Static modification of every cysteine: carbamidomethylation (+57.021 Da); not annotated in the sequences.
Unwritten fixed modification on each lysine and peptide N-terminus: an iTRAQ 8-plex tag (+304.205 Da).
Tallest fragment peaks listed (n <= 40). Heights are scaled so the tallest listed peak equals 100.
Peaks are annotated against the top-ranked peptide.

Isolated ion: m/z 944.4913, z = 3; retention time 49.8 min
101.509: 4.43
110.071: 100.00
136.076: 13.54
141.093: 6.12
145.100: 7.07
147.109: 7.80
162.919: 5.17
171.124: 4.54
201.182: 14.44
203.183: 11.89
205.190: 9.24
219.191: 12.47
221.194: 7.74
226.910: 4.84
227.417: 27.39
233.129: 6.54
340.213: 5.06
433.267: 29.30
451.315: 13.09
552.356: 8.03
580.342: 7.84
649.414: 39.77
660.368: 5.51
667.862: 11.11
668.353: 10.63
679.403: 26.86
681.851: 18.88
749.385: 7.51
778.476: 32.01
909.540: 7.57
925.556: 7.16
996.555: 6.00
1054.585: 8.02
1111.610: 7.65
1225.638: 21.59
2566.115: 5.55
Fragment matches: 451.315 (y1 +K); 552.356 (y2 +T); 649.414 (y3 +P); 909.540 (y5 +PY); 996.555 (y6 +S); 433.267 (b1 +Q); 580.342 (b2 +F); 679.403 (b3 +V); 778.476 (b4 +V); 925.556 (b5 +F); 1054.585 (b6 +E); 1111.610 (b7 +G); 1225.638 (b8 +N); 681.851 (b9^2 +H); 110.071 (imm(H)); 136.076 (imm(Y))
Leading candidate: QFVVFEGNHYFYSPYPTK (0.99)
Chemical formula: C123[13C]14H191N29[15N]2O34
Error: -2.1 ppm
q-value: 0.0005
Precursor neutral mass: 2830.452 Da

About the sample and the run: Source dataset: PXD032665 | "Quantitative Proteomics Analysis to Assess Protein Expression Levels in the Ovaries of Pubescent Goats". The sample was obtained from Capra hircus. Sample conditions: strain: Anhui white goat; material: ovary; itraq mix: prepubertal and pubertal ovaries. Enzymatic digestion was performed using trypsin. Instrument: Q Exactive HF.